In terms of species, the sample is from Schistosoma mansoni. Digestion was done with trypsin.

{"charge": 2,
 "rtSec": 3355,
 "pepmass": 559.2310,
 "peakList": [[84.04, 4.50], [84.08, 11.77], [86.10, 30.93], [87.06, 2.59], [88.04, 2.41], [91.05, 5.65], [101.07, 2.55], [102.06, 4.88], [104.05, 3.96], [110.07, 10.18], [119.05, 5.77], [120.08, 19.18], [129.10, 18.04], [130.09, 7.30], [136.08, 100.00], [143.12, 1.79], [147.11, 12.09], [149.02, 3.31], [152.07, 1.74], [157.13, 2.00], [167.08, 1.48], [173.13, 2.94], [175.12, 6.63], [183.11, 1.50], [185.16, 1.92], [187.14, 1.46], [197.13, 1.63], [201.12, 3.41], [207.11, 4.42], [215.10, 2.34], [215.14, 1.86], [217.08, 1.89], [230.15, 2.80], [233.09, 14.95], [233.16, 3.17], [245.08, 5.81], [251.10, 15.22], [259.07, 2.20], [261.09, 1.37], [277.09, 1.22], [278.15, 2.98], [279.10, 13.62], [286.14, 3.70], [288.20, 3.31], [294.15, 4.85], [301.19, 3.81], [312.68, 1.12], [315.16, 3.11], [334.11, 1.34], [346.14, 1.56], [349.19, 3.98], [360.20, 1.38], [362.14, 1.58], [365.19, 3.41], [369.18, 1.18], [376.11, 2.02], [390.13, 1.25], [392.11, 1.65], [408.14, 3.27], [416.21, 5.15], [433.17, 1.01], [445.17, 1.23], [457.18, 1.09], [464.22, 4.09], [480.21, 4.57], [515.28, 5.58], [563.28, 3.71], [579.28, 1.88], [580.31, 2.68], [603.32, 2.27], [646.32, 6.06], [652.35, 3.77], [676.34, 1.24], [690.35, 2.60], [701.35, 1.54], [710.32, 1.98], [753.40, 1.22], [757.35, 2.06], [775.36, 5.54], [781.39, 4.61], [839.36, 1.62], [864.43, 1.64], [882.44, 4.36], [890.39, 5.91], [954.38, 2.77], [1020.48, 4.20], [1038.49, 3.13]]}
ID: YDEM(ox)VDAMK
How sure: moderate, 70%
Next best: YDEMVDAM(ox)K (very weak, 30%)
These differ only in where the modification sits.
Source protein: 14-3-3 epsilon (Q9U491)
Protein's organism: Schistosoma mansoni
Fragment ions (best match): 136.08 is immonium Y | 129.10 is y1-H2O+ | 251.10 is a2+ | 279.10 is b2+ | 147.11 is y1+ | 84.08 is immonium K-NH3 | 130.09 is y1-NH3+ | 646.32 is y6-CH4SO+ | 890.39 is y8-CH4SO+ | 775.36 is y7-CH4SO+ | 102.06 is immonium E | 84.04 is immonium E-H2O | 464.22 is y4+ | 349.19 is y3+ | 104.05 is immonium M | 563.28 is y5+ | 286.14 is int VDA | 408.14 is b3+ | 278.15 is y2+ | 954.38 is y8+ | 88.04 is immonium D | 710.32 is y6+ | 392.11 is int DEM(ox) | 839.36 is y7+ | 362.14 is int M(ox)VD | 261.09 is b2-H2O+ | 390.13 is b3-H2O+ | 433.17 is int M(ox)VDA
Probably co-isolated: RLTGSHETSSINDFSSGVANR/4 at m/z 559.52, with 175.12 is y1+ | 360.20 is y3+ | 603.32 is y6+ | 652.35 is b6+ | 690.35 is y7+ | 781.39 is b7+ | 882.44 is b8+